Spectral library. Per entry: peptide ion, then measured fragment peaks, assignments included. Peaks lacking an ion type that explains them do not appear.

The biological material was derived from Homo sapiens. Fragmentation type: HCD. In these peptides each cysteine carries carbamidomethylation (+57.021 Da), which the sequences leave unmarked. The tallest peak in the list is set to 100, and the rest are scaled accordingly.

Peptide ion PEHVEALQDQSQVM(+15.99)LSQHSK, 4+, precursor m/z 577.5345
[110.072 22] "imm. H"
[129.103 14] "y1-H2O"
[216.098 12] "internal-QS"
[234.146 13] "y2"
[244.093 22] "internal-QD"
[296.641 11] "b5(2+)"
[332.159 33] "b6(2+)"
[364.163 26] "b3"
[371.206 11] "y3"
[452.729 8] "b8(2+)"
[463.232 7] "b4"
[574.271 7] "b10(2+)"
[580.794 26] "y10(2+)"
[586.294 35] "y5"
[592.277 26] "b5"
[636.309 26] "y11-NH3(2+)"
[663.312 100] "b6"
[693.335 8] "y12-H2O(2+)"
[699.380 41] "y6"
[702.333 40] "y12(2+)"
[757.356 10] "y13-H2O(2+)"
[757.853 34] "y13-NH3(2+)"
[776.391 33] "b7"
[782.420 11] "y7-CH4SO"
[846.407 39] "y7"
[881.484 11] "y8-CH4SO"
[945.479 21] "y8"
Confidence: near certain, 99%